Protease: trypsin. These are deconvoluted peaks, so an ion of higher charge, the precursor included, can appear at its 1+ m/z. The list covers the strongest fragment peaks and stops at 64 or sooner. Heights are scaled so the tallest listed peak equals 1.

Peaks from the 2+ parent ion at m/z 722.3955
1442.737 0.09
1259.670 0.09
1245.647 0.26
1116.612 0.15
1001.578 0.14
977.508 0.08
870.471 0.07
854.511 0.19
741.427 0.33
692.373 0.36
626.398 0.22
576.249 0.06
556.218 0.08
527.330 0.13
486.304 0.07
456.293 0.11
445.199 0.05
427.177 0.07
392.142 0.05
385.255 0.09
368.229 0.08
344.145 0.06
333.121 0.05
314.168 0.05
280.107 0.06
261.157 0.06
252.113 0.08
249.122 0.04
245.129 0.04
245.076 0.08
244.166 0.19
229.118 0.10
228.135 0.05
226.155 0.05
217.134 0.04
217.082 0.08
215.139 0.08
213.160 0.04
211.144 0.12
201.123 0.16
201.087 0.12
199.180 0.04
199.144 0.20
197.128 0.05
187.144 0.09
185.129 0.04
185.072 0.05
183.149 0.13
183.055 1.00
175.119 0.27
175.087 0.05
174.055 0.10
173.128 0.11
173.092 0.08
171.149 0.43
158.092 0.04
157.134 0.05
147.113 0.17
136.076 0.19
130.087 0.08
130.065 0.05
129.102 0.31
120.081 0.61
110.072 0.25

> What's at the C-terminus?
Arginine, R.

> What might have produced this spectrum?
VVEDFIDVAAPLR
Conf.: 0.99

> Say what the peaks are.
immonium F = 120.081; y(1)-NH3 = 158.092; a(2) = 171.149; y(1) = 175.119; b(2) = 199.144; int VED = 344.145; y(3)-NH3 = 368.229; y(3) = 385.255; int EDF = 392.142; y(4) = 456.293; y(5) = 527.330; y(6) = 626.398; y(7) = 741.427; y(8) = 854.511; y(9) = 1001.578; y(10) = 1116.612; y(11) = 1245.647

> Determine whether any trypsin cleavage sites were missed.
None present.